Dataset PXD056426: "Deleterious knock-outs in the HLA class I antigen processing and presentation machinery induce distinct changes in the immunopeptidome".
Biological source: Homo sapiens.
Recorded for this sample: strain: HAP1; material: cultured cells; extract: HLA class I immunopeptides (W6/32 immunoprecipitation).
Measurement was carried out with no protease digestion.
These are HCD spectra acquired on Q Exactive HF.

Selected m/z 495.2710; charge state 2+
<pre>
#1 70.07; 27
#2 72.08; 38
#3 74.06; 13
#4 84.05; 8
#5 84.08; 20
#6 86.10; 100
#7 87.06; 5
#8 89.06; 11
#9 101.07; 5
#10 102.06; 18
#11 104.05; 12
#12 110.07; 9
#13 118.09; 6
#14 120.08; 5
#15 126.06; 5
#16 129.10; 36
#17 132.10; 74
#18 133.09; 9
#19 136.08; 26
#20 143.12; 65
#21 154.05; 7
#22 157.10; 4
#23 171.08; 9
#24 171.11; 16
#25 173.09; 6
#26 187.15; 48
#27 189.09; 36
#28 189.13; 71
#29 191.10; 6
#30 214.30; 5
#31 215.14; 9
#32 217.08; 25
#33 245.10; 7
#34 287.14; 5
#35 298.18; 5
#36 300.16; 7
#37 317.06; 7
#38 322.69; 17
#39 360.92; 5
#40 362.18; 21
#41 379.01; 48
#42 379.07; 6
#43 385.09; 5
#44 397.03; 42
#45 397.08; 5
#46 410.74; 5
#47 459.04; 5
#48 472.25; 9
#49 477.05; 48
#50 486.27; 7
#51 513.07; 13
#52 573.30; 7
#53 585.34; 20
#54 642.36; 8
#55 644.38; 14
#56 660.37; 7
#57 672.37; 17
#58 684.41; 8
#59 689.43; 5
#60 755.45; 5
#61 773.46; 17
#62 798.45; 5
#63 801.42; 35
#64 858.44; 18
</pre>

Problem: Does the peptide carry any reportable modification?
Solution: No.

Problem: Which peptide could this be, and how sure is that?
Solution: {"SELRSVEGL": 0.99}

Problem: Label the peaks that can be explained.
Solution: 72.08 [imm V], 84.05 [imm E-H2O], 86.10 [imm L/I], 102.06 [imm E], 132.10 [y1], 171.11 [y2-H2O], 189.09 [a2], 189.13 [y2], 217.08 [b2], 300.16 [y3-H2O], 472.25 [internal RSVE], 486.27 [b4], 573.30 [b5], 642.36 [y6-H2O], 644.38 [a6], 660.37 [y6], 672.37 [b6], 755.45 [y7-H2O], 773.46 [y7], 801.42 [b7], 858.44 [b8]

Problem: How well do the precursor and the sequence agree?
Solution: The m/z calculates to 495.2667, so the error is +8.6 ppm.

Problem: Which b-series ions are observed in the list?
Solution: b2, b4, b5, b6, b7 and b8.

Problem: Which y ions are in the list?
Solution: y1, y2, y6 and y7.